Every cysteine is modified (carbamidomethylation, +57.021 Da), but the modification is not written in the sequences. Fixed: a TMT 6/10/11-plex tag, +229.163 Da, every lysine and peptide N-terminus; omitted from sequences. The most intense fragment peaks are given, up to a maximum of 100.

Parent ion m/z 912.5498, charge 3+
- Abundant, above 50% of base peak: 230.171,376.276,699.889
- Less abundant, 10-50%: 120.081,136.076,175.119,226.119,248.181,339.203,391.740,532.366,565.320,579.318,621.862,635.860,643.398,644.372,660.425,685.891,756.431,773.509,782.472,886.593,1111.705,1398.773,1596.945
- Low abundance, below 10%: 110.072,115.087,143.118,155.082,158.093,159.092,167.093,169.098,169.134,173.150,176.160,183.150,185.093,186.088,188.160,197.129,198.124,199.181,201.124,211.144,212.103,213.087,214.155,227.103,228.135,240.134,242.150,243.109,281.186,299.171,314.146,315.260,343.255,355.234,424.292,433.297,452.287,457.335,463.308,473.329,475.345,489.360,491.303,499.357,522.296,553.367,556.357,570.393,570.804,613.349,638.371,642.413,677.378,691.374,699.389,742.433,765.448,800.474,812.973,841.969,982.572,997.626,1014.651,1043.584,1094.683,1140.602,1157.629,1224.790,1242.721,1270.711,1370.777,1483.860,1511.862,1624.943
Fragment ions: 699.889 is b10++; 376.276 is y1+; 230.171 is tag ion; 532.366 is y3+; 579.318 is b8++; 1111.705 is y8+; 226.119 is internal PQ; 635.860 is b9++; 660.425 is y4+; 339.203 is internal LPQ; 773.509 is y5+; 756.431 is b11++; 391.740 is b5++; 886.593 is y6+; 782.472 is b5+; 1596.945 is a12+; 1398.773 is b10+; 120.081 is imm. F; 643.398 is y4-NH3+; 1157.629 is b8+; 475.345 is y2+; 1483.860 is a11+; 242.150 is internal LQ; 691.374 is b10-NH3++; 1270.711 is b9+; 452.287 is internal QILP; 183.150 is internal LP-CO; 812.973 is b12++; 343.255 is b1+; 1242.721 is a9+; 1624.943 is b12+; 1224.790 is y9+; 211.144 is internal LP; 522.296 is b7++; 213.087 is internal PD; 642.413 is y4-H2O+; 1370.777 is a10+; 214.155 is internal LQ-CO; 570.804 is b8-NH3++; 315.260 is a1+; 198.124 is internal PQ-CO; 158.093 is internal QG-CO; 1043.584 is b7+; 1014.651 is y7+; 1511.862 is b11+; 186.088 is internal QG; 765.448 is b5-NH3+; 228.135 is internal NL; 355.234 is internal LQI; 553.367 is b3-NH3+; 556.357 is y8++; 997.626 is y7-NH3+; 570.393 is b3+; 499.357 is b2+; 1094.683 is y8-NH3+; 169.098 is internal AP; 1140.602 is b8-NH3+; 299.171 is internal LQG; 457.335 is y2-H2O+; 185.093 is internal PD-CO
Proposed sequence: IRAPDFNNLQILPQLLQGVK 99%
Precursor mass error: +0.4 ppm
Intensity explained: 78%
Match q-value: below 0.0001
Protein's organism: Synechococcus elongatus

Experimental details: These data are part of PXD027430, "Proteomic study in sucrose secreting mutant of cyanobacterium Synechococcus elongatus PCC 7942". Sample from Synechococcus elongatus PCC 7942 = FACHB-805. Sample conditions: strain: PCC 7942. The digestion used trypsin. The instrument used was Q Exactive HF.